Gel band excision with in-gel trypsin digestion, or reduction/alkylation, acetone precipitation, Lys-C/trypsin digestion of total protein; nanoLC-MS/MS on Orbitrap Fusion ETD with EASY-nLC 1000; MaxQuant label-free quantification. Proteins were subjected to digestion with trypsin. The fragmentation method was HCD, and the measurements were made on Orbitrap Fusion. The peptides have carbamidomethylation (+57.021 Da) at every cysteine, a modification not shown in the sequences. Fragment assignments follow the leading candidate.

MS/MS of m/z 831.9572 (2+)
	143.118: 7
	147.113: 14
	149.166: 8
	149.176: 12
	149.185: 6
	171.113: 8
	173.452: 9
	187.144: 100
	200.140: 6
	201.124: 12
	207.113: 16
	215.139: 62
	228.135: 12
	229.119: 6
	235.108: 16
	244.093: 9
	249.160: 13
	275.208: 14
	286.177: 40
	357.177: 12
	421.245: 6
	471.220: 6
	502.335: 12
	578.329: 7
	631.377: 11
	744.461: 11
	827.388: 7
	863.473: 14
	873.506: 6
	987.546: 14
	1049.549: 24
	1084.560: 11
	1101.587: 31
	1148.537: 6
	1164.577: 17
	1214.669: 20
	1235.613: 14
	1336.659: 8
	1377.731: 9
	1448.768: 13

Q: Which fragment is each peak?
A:
147.113: y(1)
187.144: a(2)
207.113: internal-AY-28
215.139: b(2)
235.108: internal-AY
244.093: internal-NE
275.208: y(2)
286.177: b(3)
357.177: internal-NEL
471.220: internal-LNNE
502.335: y(4)
631.377: y(5)
744.461: y(6)
873.506: y(7)
987.546: y(8)
1084.560: y(9)-17
1101.587: y(9)
1214.669: y(10)
1377.731: y(11)
1448.768: y(12)

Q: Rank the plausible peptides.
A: TIAYLNNELENIKK - very strong, 99%
Likely co-fragmented peptide: VAGTTADWFNIRGEK (2+, m/z 832.92): b(2) 171.113, b(3) 228.135, y(7) 863.473, y(8) 1049.549, y(9) 1164.577, y(10) 1235.613, y(11) 1336.659